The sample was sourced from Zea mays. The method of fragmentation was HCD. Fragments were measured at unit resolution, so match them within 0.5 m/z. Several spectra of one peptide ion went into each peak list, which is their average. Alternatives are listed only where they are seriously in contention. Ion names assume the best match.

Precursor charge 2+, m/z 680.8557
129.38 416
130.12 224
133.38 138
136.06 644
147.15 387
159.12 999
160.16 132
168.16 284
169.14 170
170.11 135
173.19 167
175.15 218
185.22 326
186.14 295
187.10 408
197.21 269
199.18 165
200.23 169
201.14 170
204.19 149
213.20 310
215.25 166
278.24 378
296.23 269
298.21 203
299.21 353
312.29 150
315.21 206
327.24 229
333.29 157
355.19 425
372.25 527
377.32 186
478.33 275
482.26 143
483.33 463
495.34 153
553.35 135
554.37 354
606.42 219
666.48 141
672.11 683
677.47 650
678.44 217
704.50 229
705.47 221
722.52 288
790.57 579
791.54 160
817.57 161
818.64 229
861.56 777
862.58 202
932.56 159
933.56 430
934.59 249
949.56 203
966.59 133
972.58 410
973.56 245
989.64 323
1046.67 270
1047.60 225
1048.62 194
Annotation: y1-NH3 130.12 | y1 147.15 | imm. W 159.12 | b2-H2O 168.16 | b2 186.14 | y2 278.24 | b3-NH3 355.19 | b3 372.25 | y3 377.32 | y4 478.33 | b4-H2O 482.26 | b4-NH3 483.33 | y9++ 495.34 | b5-H2O 553.35 | b5-NH3 554.37 | y5 606.42 | b6-H2O 666.48 | p-H2O++ 672.11 | y6 677.47 | y6 13C 678.44 | y7 790.57 | y7 13C 791.54 | y8 861.56 | y8 13C 862.58 | b9-H2O 966.59 | y9 989.64
What it could be:
  QGWQALAQTVMK (99%)
Mods: none
Formula: C60H97N17O17S
Theoretical neutral mass: 1359.6969 Da
Cleavages seen: 10 of 11
Order not fixed by the main ion series: Q1-G2